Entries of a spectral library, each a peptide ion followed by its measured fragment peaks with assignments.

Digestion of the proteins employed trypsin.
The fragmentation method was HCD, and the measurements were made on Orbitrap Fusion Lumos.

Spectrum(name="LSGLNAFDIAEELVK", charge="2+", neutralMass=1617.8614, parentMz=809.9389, MZ=np.array([118.5382, 120.0817, 129.1034, 130.3511, 143.1183, 159.0921, 173.7883, 178.5546, 184.0984, 201.1257, 208.4078, 216.5028, 240.1352, 246.1854, 258.1464, 343.2359, 356.1961, 443.2257, 468.2517, 488.3138, 519.3721, 556.8064, 617.3599, 688.3929, 692.0732, 801.4720, 805.4036, 916.5099, 1063.5896, 1064.5724, 1134.6217, 1205.6318, 1248.6444]), rel=np.array([14, 23, 23, 15, 18, 72, 16, 17, 29, 23, 23, 17, 60, 17, 29, 37, 23, 29, 33, 22, 24, 19, 26, 45, 24, 27, 23, 58, 100, 29, 58, 30, 69]), assignment=["", "F immonium", "y1-H2O", "", "", "", "", "", "", "b2", "", "", "b3-H2O", "y2", "b3", "", "internal GLNA", "", "b5-NH3", "y4", "", "", "y5", "y6", "", "y7", "", "y8", "y9", "", "y10", "", "y11"])
Posterior probability: 99%